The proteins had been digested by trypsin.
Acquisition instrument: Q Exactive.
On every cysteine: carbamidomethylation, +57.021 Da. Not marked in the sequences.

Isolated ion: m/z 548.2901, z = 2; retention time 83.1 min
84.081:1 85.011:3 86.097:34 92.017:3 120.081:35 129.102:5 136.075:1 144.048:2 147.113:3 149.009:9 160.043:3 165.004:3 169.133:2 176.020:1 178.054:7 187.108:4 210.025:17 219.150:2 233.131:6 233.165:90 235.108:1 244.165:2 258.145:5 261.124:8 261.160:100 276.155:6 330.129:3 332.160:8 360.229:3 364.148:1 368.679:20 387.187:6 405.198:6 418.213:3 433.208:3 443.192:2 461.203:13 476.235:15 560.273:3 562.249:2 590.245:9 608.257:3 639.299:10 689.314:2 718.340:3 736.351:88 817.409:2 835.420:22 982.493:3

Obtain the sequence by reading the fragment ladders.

The precursor has m/z 548.2901 and charge 2+, which gives a neutral mass of 1094.566 Da.

The y-ion series, read from the C-terminus, with a start of 19.018 (water plus a proton):
y1 147.113: +128.095 = K
y2 276.155: +129.042 = E
y3 405.198: +129.043 = E
y4 476.235: +71.037 = A
y5 639.299: +163.064 = Y
y6 736.351: +97.052 = P
y7 835.420: +99.069 = V
y8 982.493: +147.073 = F
From: last y ion; to: whole peptide (MH+); difference: 113.08 = L/I

b series, reading in from the N-terminus, initial value a proton (1.007):
b2 261.160: +260.153 = a gap (could be F + L/I, in either order)
b3 360.229: +99.069 = V

The peptide LFVPYAEEK is the match, with a theoretical mass of 1094.565 Da. The masses do not tell L from I, so that choice is not read from the ladders.

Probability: 99%
Peak identities:
imm K-NH3	84.081
imm L/I	86.097
imm F	120.081
y1-H2O	129.102
imm Y	136.075
y1	147.113
a2	233.165
internal YA	235.108
y2-H2O	258.145
internal PY	261.124
b2	261.160
y2	276.155
internal AEE	330.129
internal PYA	332.160
b3	360.229
internal YAE	364.148
y6^2	368.679
y3-H2O	387.187
y3	405.198
y7^2	418.213
internal PYAE	461.203
y4	476.235
internal PYAEE	590.245
y5	639.299
y6-H2O	718.340
y6	736.351
y7-H2O	817.409
y7	835.420
y8	982.493